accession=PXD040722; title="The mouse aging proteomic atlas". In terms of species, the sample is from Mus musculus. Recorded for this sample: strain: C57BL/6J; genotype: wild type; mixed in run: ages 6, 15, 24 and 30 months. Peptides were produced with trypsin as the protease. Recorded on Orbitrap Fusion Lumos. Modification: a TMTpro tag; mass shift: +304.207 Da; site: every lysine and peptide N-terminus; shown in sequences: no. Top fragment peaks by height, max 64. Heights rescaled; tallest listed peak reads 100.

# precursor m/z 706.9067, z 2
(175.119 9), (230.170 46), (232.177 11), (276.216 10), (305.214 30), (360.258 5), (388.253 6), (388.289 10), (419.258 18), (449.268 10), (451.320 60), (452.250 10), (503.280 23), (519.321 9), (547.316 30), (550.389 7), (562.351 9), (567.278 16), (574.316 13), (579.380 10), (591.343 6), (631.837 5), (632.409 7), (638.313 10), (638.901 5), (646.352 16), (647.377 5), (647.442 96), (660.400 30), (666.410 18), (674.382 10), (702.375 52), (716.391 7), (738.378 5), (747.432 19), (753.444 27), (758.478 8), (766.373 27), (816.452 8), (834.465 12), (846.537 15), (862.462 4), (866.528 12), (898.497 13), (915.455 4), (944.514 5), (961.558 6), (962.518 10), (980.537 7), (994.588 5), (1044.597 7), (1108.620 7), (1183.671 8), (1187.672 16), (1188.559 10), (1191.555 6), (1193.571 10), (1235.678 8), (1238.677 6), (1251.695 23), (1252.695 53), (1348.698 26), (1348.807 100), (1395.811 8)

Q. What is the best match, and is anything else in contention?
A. M(ox)DAQPVK
ID confidence: 0.99
Also possible: none found

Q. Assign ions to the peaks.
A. {"cleaved tag": 305.214, "y4^2": 388.253, "y1": 451.320, "b1": 452.250, "b2-64": 503.280, "y2": 550.389, "b2": 567.278, "b3-64": 574.316, "b3": 638.313, "y3": 647.442, "b4-64": 702.375, "a4": 738.378, "y4-17": 758.478, "b4": 766.373, "y5": 846.537, "b6-64": 898.497, "y6": 961.558}

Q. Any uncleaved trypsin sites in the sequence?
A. There are none.